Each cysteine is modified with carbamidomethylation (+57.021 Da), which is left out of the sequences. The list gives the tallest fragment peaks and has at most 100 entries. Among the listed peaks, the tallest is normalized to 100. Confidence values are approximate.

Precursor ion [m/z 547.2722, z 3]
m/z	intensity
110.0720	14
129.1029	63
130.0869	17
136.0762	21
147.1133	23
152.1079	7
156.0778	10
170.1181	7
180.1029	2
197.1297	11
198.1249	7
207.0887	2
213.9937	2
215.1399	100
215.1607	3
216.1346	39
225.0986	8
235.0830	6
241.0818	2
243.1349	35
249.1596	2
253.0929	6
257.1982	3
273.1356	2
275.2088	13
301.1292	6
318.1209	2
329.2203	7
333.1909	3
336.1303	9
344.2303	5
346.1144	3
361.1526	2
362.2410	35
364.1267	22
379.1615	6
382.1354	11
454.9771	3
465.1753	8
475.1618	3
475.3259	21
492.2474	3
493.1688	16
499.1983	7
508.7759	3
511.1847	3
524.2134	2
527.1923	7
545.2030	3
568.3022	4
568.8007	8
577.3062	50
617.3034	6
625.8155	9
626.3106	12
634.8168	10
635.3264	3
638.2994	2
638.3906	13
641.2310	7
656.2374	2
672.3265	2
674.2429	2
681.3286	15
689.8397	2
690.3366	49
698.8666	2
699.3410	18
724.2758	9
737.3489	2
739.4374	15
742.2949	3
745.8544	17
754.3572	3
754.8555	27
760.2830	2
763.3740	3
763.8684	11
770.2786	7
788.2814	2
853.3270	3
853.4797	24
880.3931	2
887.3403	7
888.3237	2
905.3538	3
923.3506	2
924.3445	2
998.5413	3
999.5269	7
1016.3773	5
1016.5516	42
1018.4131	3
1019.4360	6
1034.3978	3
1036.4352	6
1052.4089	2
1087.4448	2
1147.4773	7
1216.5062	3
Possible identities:
1. LEEN[Deamidated]HYNTYISKK: 0.99
Modifications: deamidation on N4
Molecular formula: C73H110N18O25
Calculated monoisotopic mass: 1638.7890 Da
Bond coverage: 12 of 12
From protein: Fibroblast growth factor 1 (FGF1, P05230)
Interpreted peaks:
110.07 imm H
129.10 y(1)-H2O
130.09 y(1)-NH3
136.08 imm Y
147.11 y(1)
198.12 internal SK-H2O
215.14 a(2)
216.13 internal SK
225.10 internal N[Deamidated]H-CO
243.13 b(2)
253.09 internal N[Deamidated]H
257.20 y(2)-H2O
273.14 internal HY-CO
275.21 y(2)
301.13 internal HY
329.22 internal ISK
344.23 y(3)-H2O
361.15 internal YNT-H2O
362.24 y(3)
364.13 internal EN[Deamidated]H-H2O
379.16 internal YNT
382.14 internal EN[Deamidated]H
475.33 y(4)
492.25 internal NTYI
508.78 y(8) 2+
545.20 internal EN[Deamidated]HY
568.30 y(9)-H2O 2+
577.31 y(9) 2+
625.82 y(10)-H2O 2+
626.31 y(10)-NH3 2+
634.82 y(10) 2+
638.39 y(5)
690.34 y(11)-H2O 2+
699.34 y(11) 2+
739.44 y(6)
754.86 y(12)-H2O 2+
763.87 y(12) 2+
853.48 y(7)
998.54 y(8)-H2O
999.53 y(8)-NH3
1016.55 y(8)
1147.48 b(9)-H2O

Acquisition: The material is from Homo sapiens. Protease: trypsin. Fragmentation | HCD.